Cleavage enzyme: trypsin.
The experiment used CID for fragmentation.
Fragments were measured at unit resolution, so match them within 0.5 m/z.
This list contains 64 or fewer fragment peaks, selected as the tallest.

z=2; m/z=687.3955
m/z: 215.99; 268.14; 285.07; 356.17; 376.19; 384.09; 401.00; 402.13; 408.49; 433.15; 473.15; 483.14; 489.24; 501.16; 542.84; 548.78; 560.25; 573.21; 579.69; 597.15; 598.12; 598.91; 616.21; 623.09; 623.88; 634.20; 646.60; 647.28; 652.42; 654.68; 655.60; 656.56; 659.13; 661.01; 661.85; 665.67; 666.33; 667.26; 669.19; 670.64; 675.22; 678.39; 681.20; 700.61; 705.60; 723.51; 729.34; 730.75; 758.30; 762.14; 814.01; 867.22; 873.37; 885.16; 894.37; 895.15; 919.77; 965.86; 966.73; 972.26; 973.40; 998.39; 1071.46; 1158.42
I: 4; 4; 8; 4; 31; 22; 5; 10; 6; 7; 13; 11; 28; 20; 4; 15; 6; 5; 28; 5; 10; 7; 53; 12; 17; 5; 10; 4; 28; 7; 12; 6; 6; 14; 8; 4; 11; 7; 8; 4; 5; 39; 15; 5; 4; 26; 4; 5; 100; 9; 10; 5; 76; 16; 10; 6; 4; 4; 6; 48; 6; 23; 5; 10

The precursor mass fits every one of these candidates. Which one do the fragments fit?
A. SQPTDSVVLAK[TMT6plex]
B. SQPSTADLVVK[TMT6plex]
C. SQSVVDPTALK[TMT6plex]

(C)

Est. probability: 99%
Peak annotations:
215.99	b2
285.07	b3-H2O
376.19	y1
384.09	b4-H2O
402.13	b4
473.15	a5
483.14	b5-H2O
489.24	y2
501.16	b5
560.25	y3
579.69	y9^2+
598.12	b6-H2O
616.21	b6
678.39	parent-H2O^2+
758.30	y5
814.01	b8
867.22	b9-H2O
873.37	y6
885.16	b9
972.26	y7
973.40	y7 13C
998.39	b10
1071.46	y8
1158.42	y9